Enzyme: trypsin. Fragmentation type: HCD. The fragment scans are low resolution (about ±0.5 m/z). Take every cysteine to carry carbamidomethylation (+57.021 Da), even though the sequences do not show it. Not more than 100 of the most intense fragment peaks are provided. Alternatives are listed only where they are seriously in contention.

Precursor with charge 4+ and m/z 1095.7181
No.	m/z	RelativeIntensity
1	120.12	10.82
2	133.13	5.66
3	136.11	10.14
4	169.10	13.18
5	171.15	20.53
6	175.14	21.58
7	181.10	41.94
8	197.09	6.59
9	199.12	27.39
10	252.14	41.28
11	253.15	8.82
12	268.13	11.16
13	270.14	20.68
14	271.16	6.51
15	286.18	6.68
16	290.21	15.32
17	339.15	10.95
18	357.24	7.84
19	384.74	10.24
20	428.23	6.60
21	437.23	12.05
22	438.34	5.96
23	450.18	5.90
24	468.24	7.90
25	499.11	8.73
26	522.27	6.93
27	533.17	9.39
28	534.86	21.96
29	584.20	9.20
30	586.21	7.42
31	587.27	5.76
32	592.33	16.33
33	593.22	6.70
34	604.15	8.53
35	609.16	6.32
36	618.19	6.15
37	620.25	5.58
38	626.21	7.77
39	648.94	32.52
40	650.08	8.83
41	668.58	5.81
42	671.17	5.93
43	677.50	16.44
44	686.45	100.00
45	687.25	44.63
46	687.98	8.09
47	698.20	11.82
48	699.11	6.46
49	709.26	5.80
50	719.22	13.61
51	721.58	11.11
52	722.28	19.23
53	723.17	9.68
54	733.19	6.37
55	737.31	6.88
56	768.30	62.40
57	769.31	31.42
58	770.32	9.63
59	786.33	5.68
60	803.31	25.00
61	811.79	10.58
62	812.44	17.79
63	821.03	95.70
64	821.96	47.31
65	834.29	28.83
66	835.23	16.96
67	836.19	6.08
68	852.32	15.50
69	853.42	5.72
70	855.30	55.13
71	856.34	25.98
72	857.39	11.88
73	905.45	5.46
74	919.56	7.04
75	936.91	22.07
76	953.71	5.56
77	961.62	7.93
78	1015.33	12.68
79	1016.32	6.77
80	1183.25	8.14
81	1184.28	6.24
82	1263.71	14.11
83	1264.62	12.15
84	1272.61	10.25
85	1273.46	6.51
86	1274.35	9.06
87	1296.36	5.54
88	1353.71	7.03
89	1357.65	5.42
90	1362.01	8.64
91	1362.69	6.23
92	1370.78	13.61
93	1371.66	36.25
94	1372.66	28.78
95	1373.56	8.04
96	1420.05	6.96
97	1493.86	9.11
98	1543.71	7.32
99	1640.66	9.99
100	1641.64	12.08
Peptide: TPSCSADDYADLVFDCADSQHSTPVPTAPTSACSPSFFDR
Posterior probability: 0.99
PTMs: only the fixed ones | Error: +1.5 ppm | Cleavages seen: 18 of 39 | Residues the ladder does not order: T1-P2, C4-S5, Y9-D11, V13-T23, P24-V25, T27-A28, P29-A32, C33-S34, P35-S36
Peak assignments: 175.14 y1, 290.21 y2, 437.23 y3, 584.20 y4, 768.30 y6, 384.74 y6^2+, 1015.33 y8, 1371.66 y12, 686.45 y12^2+, 1543.71 y14, 1640.66 y15, 821.03 y15^2+, 199.12 b2, 286.18 b3, 533.17 b5, 604.15 b6, 719.22 b7, 834.29 b8, 592.33 b11^2+, 1296.36 b12, 648.94 b12^2+, 1272.61 b23^2+, 1370.78 b25^2+, 181.10 b2-18, 268.13 b3-18, 586.21 b6-18, 1263.71 b23-18^2+, 171.15 a2, 534.86 b10^2+ or y9-18^2+, 855.30 y7 or y24^3+, 1183.25 y32^3+ or b11, 120.12 imm F, 136.11 imm Y, 769.31 y6 13C, 835.23 b8 13C, 1016.32 y8 13C, 1372.66 y12 13C, 1641.64 y15 13C